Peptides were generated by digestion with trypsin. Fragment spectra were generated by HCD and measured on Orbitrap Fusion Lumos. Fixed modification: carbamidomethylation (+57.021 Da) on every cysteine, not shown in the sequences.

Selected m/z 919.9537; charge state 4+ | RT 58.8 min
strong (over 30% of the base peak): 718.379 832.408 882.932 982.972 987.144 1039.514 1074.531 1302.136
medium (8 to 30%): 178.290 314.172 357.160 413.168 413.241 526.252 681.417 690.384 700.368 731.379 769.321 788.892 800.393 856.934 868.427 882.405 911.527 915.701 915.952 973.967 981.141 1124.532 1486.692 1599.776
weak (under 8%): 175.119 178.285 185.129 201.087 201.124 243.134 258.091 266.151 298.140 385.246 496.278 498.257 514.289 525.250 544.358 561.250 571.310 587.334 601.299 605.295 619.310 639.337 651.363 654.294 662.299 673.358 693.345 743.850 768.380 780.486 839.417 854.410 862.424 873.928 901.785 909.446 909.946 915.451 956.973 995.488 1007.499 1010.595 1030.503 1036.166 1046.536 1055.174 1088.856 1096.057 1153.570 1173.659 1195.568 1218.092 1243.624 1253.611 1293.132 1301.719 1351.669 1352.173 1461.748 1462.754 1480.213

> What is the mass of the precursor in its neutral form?
Multiplying (m/z − 1.00728) by 4 gives a neutral mass of 3675.786 Da.

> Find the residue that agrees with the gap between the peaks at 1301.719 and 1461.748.
Spacing 160.029 -> cysteine (C) with carbamidomethylation, residue mass 160.031.

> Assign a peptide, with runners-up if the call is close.
LAEVTGFPCVPAEDLIEATSDCGAYVMVHGALKR (99%)

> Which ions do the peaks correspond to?
y(18)^2 (982.972); b(7) (718.379); y(16)^2 (882.932); y(27)^3 (987.144); y(19)^2 (1039.514); y(24)^2 (1302.136); y(15)^2 (832.408); b(10) (1074.531); y(24)^3 (868.427); y(14)^2 (788.892); int(PAED) (413.168); precursor-17^4 (915.701); b(14) (1486.692); y(18)-18^2 (973.967); precursor-17^4 13C (915.952); int(PCV) (357.160); y(13)^2 (731.379); b(15) (1599.776); y(8) (911.527); y(6) (681.417); b(3) (314.172); int(PAEDL) (526.252); b(7)-18 (700.368); a(7) (690.384); b(4) (413.241); int(PC) (258.091); y(9) (1010.595); y(21)^2 (1153.570); y(10) (1173.659); y(30)^3 (1088.856); y(24)-18^2 (1293.132); precursor-18^4 (915.451); y(5) (544.358); b(6) (571.310); b(5) (514.289); y(29)^3 (1055.174); y(1) (175.119); y(28)^3 (1036.166); y(20)^2 (1096.057); int(PAE) (298.140); int(PAEDLI) (639.337); y(25)^2 13C (1352.173); y(19)^3 (693.345); y(7) (780.486); y(12) (1301.719); y(19)-18^2 (1030.503); y(22)^2 (1218.092); y(17)-18^2 13C (909.946); b(2) (185.129); y(12)^2 (651.363); y(27)^2 (1480.213); a(10) (1046.536); a(4) (385.246); y(23)^2 (1253.611); int(PCVPAE) (654.294); b(5)-18 (496.278); y(17)-18^2 (909.446); y(13) 13C (1462.754); int(IE) (243.134); y(13) (1461.748); int(PCVPA) (525.250); y(25)^2 (1351.669); y(16)-18^2 (873.928); int(AE) (201.087); y(10)^2 (587.334); int(VT) (201.124)

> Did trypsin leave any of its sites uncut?
The number of missed sites is 1: after K33.

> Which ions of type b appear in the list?
b2, b3, b4, b5, b6, b7, b10, b14 and b15.